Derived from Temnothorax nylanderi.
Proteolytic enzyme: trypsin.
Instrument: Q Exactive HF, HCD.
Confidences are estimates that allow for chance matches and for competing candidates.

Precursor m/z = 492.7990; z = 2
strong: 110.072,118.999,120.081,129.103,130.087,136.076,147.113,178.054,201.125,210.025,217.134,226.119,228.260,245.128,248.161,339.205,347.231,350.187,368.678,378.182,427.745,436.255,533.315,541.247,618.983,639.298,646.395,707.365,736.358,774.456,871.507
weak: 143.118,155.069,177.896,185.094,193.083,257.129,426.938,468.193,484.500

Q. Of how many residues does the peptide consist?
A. Number of residues: 8.

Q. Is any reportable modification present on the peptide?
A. No, none.

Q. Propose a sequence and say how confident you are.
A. IPQLWSLK (confident)

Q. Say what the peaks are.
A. 147.11 -> y1, 347.23 -> y3, 533.32 -> y4, 646.40 -> y5, 774.46 -> y6, 871.51 -> y7, 436.26 -> y7^2, 339.21 -> b3, 129.10 -> y1-H2O, 130.09 -> y1-NH3, 427.75 -> y7-NH3^2

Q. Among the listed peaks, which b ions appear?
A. b3.